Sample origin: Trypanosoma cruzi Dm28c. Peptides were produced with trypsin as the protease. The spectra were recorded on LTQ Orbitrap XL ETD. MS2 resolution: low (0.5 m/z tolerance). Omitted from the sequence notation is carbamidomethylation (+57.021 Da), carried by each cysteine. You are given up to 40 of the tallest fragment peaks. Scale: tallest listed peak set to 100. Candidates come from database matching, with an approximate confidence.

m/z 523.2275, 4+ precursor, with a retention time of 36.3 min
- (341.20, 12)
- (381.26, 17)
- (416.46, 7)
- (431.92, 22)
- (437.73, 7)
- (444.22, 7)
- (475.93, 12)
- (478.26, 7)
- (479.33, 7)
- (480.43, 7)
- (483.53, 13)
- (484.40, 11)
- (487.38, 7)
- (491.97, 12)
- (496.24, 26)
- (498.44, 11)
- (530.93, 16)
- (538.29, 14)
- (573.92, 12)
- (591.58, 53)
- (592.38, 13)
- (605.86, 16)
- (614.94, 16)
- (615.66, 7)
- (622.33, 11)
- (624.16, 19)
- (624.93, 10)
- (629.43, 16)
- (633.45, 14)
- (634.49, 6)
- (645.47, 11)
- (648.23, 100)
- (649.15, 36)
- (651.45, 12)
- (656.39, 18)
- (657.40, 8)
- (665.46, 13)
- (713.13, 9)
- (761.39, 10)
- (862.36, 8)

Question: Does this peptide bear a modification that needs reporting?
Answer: Yes: oxidation on M1.

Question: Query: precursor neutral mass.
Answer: The expression (m/z − 1.00728) × 4 evaluates to 2088.881 Da.

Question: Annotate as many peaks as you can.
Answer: 648.23: y5, 591.58: y16^3 or y4, 649.15: y5+i, 431.92: y7^2, 656.39: b13-H2O^2, 381.26: y6^2, 614.94: b12^2, 629.43: y17^3, 605.86: b12-H2O^2, 530.93: y9^2, 665.46: b13^2, 645.47: y12^2, 761.39: y6, 862.36: y7, 444.22: y3, 478.26: b4

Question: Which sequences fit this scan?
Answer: M[+15.9949]GICGEHGGDPTTIGFCHK (99%)

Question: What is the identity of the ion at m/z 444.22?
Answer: That's y3 at m/z 444.22, in other words the last 3 residues (CHK), charge 1+.